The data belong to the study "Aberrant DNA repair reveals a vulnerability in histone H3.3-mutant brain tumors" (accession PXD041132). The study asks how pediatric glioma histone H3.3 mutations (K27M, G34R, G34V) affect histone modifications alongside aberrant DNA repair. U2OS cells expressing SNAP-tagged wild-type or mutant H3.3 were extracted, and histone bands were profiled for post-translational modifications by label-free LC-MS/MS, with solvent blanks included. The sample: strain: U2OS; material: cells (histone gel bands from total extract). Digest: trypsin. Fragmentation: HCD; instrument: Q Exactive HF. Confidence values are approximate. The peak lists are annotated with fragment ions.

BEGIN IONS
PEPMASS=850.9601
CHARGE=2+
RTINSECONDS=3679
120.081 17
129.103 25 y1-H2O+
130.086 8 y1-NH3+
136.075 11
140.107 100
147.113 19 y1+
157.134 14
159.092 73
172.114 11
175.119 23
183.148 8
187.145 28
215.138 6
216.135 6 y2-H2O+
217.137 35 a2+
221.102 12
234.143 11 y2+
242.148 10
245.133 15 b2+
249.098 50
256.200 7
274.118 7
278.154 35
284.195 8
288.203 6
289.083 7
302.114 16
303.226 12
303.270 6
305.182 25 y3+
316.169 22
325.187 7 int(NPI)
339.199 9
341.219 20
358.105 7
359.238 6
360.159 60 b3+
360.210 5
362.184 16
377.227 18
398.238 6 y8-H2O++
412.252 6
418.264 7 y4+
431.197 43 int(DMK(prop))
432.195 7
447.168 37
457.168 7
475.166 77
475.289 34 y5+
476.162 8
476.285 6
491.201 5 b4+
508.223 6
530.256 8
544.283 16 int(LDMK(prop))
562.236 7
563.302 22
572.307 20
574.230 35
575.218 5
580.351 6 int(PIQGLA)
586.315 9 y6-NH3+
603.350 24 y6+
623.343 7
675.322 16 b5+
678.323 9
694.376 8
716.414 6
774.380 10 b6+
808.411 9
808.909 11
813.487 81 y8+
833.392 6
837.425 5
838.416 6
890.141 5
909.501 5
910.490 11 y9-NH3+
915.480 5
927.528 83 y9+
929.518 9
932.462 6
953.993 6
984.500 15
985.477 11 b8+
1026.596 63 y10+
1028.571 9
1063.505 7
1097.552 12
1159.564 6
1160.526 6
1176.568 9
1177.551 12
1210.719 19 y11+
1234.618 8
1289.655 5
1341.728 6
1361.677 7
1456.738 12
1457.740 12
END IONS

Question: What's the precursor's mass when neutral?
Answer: Subtract 1.00728 from the m/z and multiply the result by 2: 1699.906 Da.

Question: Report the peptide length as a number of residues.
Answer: 15 residues in total.

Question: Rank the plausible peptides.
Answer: MLDMK(prop)VNPIQGLASK
Chance of being right: 90%

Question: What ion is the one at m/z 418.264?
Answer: The peak at m/z 418.264 comes from y4+, that is, the last 4 residues (LASK), charge 1+.

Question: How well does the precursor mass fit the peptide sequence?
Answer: The calculated m/z comes out at 850.9573, for an error of +3.3 ppm.

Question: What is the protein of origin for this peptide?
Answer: Cytochrome c oxidase subunit 4 isoform 1, mitochondrial (COX4I1, P13073), residues 145 to 159.

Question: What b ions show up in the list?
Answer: b2, b3, b4, b5, b6 and b8.